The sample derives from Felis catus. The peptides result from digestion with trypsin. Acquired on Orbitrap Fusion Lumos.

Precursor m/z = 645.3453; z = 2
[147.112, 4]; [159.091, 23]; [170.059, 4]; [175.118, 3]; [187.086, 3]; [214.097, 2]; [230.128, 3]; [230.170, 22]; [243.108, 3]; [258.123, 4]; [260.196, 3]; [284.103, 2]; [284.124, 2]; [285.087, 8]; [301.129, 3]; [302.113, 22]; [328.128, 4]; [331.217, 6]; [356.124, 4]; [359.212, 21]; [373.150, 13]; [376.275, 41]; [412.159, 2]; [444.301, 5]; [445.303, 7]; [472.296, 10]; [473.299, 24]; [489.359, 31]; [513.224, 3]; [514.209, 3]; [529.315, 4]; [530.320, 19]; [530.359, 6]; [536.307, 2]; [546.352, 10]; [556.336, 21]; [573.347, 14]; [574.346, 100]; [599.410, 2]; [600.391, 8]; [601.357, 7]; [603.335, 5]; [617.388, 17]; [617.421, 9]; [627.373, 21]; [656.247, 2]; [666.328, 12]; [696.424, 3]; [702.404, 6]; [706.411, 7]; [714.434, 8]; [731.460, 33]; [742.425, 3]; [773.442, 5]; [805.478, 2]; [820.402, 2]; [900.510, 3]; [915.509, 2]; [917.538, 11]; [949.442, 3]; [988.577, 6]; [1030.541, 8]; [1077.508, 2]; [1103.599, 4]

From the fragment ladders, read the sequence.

For the precursor at m/z 645.3453 in charge state 2+, the neutral mass is 1288.676 Da.

Starting from water plus a proton (19.018), the y series reads from the C-terminus:
y1 376.275: +357.257 = K(+229.16)
y2 489.359: +113.084 = L/I
y3 617.421: +128.062 = Q
y4 731.460: +114.039 = N
y5 917.538: +186.078 = W
y6 988.577: +71.039 = A
y7 1103.599: +115.022 = D
From the last y ion to the intact peptide (MH+): 186.08 = W

b ladder, read from the N-terminal end, beginning with a proton (1.007):
b2 302.113: +301.106 = perhaps D + W (order unknown)
b3 373.150: +71.037 = A

The matching peptide is WDAWNQLK(+229.16); 1288.677 Da is its calculated mass. Note that the steps do not separate L from I.

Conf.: firm, 99%
Ion assignments: {"y1+": 376.275, "y2+": 489.359, "y3+": 617.421, "y4+": 731.460, "y5+": 917.538, "y6+": 988.577, "y7+": 1103.599, "b2+": 302.113, "b3+": 373.150, "y3-H2O+": 599.410, "y3-NH3+": 600.391, "y4-NH3+": 714.434, "y5-NH3+": 900.510, "b2-H2O+": 284.103, "b5-NH3+": 656.247, "imm W": 159.091, "tag ion": 230.170}